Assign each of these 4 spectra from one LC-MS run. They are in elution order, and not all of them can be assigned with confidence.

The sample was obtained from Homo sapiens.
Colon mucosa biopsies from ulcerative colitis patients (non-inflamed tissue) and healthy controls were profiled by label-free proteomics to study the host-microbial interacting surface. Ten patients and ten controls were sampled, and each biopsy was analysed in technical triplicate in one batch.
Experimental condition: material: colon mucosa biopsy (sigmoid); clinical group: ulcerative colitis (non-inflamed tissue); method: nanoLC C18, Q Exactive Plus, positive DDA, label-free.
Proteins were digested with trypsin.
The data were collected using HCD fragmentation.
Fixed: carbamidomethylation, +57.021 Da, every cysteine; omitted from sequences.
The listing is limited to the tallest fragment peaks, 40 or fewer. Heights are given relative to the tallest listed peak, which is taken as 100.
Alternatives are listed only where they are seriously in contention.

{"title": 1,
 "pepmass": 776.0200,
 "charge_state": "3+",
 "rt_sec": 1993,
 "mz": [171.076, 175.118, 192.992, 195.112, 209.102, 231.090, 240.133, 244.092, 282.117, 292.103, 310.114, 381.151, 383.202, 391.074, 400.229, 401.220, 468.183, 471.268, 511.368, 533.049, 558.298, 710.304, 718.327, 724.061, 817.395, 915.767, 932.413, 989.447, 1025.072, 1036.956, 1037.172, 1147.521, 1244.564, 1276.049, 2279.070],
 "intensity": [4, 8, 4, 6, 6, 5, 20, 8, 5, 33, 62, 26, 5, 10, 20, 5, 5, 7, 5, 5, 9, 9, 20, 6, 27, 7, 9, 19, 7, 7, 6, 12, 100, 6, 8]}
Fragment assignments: y1 +R = 175.12 | y4 +PAG = 400.23 | y5 +A = 471.27 | y6 +S = 558.30 | y7 +C = 718.33 | y8 +V = 817.40 | y10 +GD = 989.45 | y12 +GT = 1147.52 | y13 +P = 1244.56 | b3 +GDH = 310.11 | b4 +A = 381.15 | b5 +S = 468.18 | b7 +LE = 710.30 | y4-NH3 = 383.20 | b3-H2O = 292.10 | a3 = 282.12 | int(HA) = 209.10 | int(APA) = 240.13 | int(EN) = 244.09
Candidate peptides:
  GDHASLENEKPGTGDVCSAPAGR selected as M+1 (favoured, 65%)
  GDHASLEN[Deamidated]EKPGTGDVCSAPAGR (outside chance, 25%)
Deamidation and a 13C precursor both add about 1 Da.
Protein match: Raftlin (RFTN1, Q14699)
Species: Homo sapiens

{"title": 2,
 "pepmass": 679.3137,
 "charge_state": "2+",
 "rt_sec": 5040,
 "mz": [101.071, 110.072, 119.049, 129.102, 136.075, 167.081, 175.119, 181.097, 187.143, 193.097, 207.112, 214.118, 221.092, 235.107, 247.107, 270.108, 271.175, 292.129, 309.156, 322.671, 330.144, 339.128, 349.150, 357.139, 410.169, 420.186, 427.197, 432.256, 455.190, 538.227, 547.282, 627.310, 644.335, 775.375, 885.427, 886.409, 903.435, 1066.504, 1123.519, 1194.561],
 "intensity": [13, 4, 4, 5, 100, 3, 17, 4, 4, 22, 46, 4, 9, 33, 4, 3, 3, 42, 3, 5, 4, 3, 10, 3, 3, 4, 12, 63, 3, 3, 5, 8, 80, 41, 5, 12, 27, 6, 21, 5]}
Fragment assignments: y1 +R = 175.12 | y4 +GSI = 432.26 | y5 +D = 547.28 | y6 +P = 644.34 | y6++ = 322.67 | y7 +M = 775.38 | y8 +Q = 903.44 | y9 +Y = 1066.50 | y10 +G = 1123.52 | y11 +A = 1194.56 | b2 +YA = 235.11 | b3 +G = 292.13 | b4 +Y = 455.19 | y2-NH3 = 271.18 | y6-NH3 = 627.31 | y8-H2O = 885.43 | y8-NH3 = 886.41 | a2 = 207.11 | a4 = 427.20 | int(GY-CO) = 193.10 | int(GY) = 221.09 | int(PDG) = 270.11 | int(GYQ) = 349.15 | int(PDGS) = 357.14 | int(AGYQ) = 420.19 | Imm-Q = 101.07 | Imm-Y = 136.08
Candidate peptides:
  YAGYQMPDGSIR (secure, 99%)
Monoisotopic mass: 1356.6132 Da
Protein match: Nitric oxide synthase, inducible (NOS2, P35228)
Species: Homo sapiens

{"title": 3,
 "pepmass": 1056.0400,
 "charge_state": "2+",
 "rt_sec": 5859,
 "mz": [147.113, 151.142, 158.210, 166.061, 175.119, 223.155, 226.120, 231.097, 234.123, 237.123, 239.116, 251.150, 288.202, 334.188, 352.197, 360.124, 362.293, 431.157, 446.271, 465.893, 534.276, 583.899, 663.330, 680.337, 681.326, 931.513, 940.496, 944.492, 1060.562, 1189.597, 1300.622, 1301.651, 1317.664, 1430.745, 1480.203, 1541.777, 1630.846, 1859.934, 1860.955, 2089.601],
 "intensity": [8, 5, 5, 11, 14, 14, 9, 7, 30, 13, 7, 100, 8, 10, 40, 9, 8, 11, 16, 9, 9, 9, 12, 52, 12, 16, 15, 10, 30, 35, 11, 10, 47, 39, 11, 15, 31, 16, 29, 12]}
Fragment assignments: y1 +R = 175.12 | y4 +LTG = 446.27 | y9 = 931.51 | y10 +E = 1060.56 | y11 +E = 1189.60 | y12 +Q = 1317.66 | y13 +I = 1430.75 | y17 = 1859.93 | b2 +LH = 251.15 | b3 +T = 352.20 | b6 +EAQ = 680.34 | y14-NH3 = 1541.78 | b3-H2O = 334.19 | a2 = 223.16 | int(TE) = 231.10 | int(HT) = 239.12
Candidate peptides:
  LHTEAQIQEEGTVVELTGR selected as M+1 (probable, 90%)
Monoisotopic mass: 2109.0702 Da
Protein match: Alpha-2-macroglobulin (A2M, P01023)
Species: Homo sapiens

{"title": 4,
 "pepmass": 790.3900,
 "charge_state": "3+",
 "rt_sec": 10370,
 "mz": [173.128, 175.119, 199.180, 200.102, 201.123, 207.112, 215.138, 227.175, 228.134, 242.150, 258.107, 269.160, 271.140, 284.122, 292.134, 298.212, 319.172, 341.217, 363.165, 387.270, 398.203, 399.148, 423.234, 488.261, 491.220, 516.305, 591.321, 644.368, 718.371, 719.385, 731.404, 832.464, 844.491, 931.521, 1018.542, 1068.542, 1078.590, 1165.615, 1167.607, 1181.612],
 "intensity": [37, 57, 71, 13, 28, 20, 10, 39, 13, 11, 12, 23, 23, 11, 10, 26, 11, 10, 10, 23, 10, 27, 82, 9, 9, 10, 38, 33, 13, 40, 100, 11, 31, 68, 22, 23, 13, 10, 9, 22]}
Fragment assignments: y1 +R = 175.12 | y3 +VL = 387.27 | y4 +E = 516.31 | y5 +Q = 644.37 | y6 +S = 731.40 | y7 +L = 844.49 | y8 +S = 931.52 | y9 +F = 1078.59 | y10 +S = 1165.62 | b2 +LI = 227.18 | b3 +A = 298.21 | b6 +YQE = 718.37 | a2 = 199.18 | int(SL-CO) = 173.13 | int(SL) = 201.12 | int(QE) = 258.11 | int(PAD) = 284.12 | int(AYQ) = 363.17 | int(PADD) = 399.15
Candidate peptides:
  LIAYQEPADDSSFSLSQEVLR selected as M+1 (probable, 85%)
  LIAYQ[Deamidated]EPADDSSFSLSQEVLR (outside chance, 5%)
Deamidation and a 13C precursor both add about 1 Da.
Monoisotopic mass: 2367.1594 Da
Protein match: Stimulator of interferon genes protein (STING1, Q86WV6)
Species: Homo sapiens